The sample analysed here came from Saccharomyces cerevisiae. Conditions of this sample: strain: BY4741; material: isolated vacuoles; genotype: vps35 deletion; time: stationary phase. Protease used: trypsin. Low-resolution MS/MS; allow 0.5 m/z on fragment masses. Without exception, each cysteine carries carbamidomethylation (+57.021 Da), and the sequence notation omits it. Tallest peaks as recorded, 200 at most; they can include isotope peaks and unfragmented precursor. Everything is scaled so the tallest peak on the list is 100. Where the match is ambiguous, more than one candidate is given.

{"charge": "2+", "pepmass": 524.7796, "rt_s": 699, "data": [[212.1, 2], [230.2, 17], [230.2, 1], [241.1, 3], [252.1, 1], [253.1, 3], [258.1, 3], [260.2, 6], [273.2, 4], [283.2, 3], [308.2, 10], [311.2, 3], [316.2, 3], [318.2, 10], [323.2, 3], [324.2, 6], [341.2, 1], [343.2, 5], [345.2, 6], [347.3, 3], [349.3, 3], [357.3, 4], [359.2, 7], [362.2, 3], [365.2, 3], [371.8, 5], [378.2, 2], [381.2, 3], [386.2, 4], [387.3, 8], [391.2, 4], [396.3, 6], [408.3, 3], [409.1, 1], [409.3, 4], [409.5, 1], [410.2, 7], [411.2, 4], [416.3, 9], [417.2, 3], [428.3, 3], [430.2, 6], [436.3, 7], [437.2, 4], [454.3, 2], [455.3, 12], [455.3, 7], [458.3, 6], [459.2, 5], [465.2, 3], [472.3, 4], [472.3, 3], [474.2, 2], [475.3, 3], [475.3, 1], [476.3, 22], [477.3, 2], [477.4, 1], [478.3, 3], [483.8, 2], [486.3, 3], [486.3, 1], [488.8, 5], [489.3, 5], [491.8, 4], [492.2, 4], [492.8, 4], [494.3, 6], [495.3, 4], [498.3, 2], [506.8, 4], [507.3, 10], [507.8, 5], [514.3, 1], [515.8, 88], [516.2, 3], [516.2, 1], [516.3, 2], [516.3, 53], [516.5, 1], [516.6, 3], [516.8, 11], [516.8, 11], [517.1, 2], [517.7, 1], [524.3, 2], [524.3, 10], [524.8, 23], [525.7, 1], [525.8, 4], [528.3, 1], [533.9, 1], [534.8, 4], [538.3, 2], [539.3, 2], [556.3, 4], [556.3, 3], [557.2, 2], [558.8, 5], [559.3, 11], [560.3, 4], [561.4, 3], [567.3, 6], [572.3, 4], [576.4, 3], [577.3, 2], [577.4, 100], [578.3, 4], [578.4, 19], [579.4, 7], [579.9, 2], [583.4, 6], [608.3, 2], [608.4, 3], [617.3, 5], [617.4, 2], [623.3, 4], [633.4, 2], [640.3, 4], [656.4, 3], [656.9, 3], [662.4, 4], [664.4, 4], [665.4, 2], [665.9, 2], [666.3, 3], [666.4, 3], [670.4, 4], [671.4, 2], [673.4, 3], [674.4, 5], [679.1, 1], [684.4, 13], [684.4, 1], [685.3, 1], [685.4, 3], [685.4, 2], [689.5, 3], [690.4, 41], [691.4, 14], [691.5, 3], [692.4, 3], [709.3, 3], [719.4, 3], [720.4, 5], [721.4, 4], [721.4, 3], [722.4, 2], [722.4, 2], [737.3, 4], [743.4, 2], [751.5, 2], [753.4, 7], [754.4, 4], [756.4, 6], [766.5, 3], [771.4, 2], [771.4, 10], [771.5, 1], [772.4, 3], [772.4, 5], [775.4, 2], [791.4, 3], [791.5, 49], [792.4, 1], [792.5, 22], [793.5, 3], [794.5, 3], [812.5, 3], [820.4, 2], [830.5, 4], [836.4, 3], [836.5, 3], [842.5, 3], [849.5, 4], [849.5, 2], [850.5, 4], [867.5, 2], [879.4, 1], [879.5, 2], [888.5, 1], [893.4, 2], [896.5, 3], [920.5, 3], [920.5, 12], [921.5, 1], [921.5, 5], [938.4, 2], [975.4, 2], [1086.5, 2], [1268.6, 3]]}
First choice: QETLTESLK (99%)
Modified residues: none; Precursor mass error: -0.2 ppm; Explained intensity: 39%; Bond coverage: 7 of 8; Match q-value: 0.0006; Protein's organism: Saccharomyces cerevisiae; Precursor neutral mass: 1047.545 Da; Stretches of unproven order: L8-K9
Marked peaks: 577.4 = y5 | 515.8 = prec-18^2 | 791.5 = y7 | 690.4 = y6 | 476.3 = y4 | 230.2 = a2 | 691.4 = y6 13C | 684.4 = b6-18 | 920.5 = y8 | 455.3 = b4-17 | 559.3 = y5-18 | 771.4 = b7-18 | 359.2 = b3 | 458.3 = y4-18 | 260.2 = y2 | 578.3 = y5 13C | 472.3 = b4 | 556.3 = b5-17 | 347.3 = y3 | 258.1 = b2 | 673.4 = y6-17 | 241.1 = b2-17 | 454.3 = b4-18 | 477.3 = y4 13C | 792.4 = y7 13C | 921.5 = y8 13C